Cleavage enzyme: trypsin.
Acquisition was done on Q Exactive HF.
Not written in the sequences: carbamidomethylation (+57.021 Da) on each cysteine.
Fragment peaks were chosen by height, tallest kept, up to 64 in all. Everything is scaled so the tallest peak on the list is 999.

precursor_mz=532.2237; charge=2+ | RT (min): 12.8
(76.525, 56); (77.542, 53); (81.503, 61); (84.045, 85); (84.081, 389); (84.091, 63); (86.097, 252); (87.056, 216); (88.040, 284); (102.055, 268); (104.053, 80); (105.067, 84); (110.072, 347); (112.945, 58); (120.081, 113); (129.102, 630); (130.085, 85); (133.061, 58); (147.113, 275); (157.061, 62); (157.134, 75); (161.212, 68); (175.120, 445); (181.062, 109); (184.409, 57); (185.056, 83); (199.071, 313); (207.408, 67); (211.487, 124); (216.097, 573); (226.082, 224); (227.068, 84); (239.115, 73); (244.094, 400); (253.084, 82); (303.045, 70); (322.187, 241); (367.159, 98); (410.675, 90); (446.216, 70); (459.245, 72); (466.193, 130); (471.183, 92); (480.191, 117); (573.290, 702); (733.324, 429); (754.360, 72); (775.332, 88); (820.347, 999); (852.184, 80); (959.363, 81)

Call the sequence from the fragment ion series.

With a charge of 2+, the precursor at m/z 532.2237 amounts to 1062.433 Da as a neutral molecule.

y ladder as read from the C-terminus, with water plus a proton (19.018) as the base:
y1 175.120: +156.102 = R
y2 322.187: +147.067 = F
y3 459.245: +137.058 = H
y 573.290: +114.045 = a gap consistent with N, or G + G
y 733.324: +160.034 = C(+57.02)
y 820.347: +87.023 = S
What is left from the last y ion to MH+: 243.09 = possibly D + Q, or E + N, or G + W

Together the steps give [gap 243.09]SC[gap 114.045]HFR, with each open stretch written as its mass.

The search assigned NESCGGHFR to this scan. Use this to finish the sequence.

Gap 243.09 -> NE (243.086)
Gap 114.045 -> GG (114.043)
Peptide mass: 1062.430 Da (calculated).

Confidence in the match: near certain
Marked peaks: {"175.120": "y1", "322.187": "y2", "459.245": "y3", "573.290": "y5", "733.324": "y6", "367.159": "y6^2", "820.347": "y7", "410.675": "y7^2", "244.094": "b2", "466.193": "y8-H2O^2", "226.082": "b2-H2O", "227.068": "b2-NH3", "87.056": "a1", "216.097": "a2", "84.045": "immonium E-H2O", "102.055": "immonium E", "110.072": "immonium H", "120.081": "immonium F"}